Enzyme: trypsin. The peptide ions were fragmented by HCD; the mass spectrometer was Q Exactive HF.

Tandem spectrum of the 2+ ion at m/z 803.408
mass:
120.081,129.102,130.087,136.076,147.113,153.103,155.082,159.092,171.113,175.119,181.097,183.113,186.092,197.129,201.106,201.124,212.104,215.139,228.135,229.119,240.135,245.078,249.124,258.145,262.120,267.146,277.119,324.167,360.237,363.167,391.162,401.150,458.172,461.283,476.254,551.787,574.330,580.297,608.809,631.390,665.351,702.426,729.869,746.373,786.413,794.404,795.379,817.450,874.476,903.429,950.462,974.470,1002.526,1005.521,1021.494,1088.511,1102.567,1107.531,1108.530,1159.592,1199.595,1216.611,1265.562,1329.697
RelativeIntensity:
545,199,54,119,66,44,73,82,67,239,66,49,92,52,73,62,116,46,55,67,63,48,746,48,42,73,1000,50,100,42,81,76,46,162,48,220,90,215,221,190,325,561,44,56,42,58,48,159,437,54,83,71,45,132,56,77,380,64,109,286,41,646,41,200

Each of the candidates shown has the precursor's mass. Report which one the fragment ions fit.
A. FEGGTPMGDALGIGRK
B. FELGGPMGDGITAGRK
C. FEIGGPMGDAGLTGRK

Pick C, FEIGGPMGDAGLTGRK. Compare the matched b and y ions: 7 for A, 16 for B and 18 for C.

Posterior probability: 99%
Explained peaks:
mz,ion
120.081,imm F
129.102,y(1)-H2O
130.087,y(1)-NH3
147.113,y(1)
155.082,internal GP
171.113,internal IG
197.129,internal LT-H2O
212.104,internal GGP
215.139,internal LT
228.135,internal IGG
249.124,a(2)
277.119,b(2)
360.237,y(3)
401.150,internal PMGD
461.283,y(4)
551.787,y(11)++
580.297,y(12)++
608.809,y(13)++
631.390,y(6)
665.351,y(14)++
702.426,y(7)
729.869,y(15)++
794.404,parent-H2O++
817.450,y(8)
874.476,y(9)
1005.521,y(10)
1102.567,y(11)
1159.592,y(12)
1199.595,y(13)-NH3
1216.611,y(13)
1329.697,y(14)